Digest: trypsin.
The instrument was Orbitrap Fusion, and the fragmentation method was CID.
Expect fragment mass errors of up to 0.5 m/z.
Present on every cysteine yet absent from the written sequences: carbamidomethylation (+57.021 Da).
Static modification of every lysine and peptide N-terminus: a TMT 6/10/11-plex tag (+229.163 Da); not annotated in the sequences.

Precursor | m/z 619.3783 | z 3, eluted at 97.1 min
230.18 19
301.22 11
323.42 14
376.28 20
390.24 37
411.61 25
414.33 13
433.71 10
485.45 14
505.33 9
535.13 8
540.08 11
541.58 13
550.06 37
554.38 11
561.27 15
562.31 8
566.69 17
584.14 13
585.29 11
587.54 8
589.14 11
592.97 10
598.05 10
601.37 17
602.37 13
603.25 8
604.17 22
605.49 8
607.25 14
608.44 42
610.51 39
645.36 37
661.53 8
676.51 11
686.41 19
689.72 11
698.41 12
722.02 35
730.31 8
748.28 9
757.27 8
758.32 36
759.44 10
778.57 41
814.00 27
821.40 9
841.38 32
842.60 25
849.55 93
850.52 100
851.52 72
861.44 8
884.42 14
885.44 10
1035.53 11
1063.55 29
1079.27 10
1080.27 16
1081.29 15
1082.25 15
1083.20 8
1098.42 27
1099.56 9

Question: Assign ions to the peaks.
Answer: [(1098.42, "y7"), (550.06, "y7 2+"), (686.41, "y9 2+ +CI"), (722.02, "y10 2+ +A"), (778.57, "y11 2+ +L"), (301.22, "b1 +A"), (414.33, "b2 +L"), (758.32, "b5 +ACI"), (841.38, "b11 2+"), (757.27, "y4-NH3"), (884.42, "y5-H2O"), (645.36, "y3 or b4"), (759.44, "b5 isotope"), (1099.56, "y7 isotope")]

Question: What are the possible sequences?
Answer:
1. ALACIPVQELKR - 0.99

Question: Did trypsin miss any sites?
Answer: Total missed: 1 (after K11).

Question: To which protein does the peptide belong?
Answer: Peptide-N(4)-(N-acetyl-beta-glucosaminyl)asparagine amidase (NGLY1, Q96IV0), residues 194 to 205.

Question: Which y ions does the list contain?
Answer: y7, y9, y10 and y11.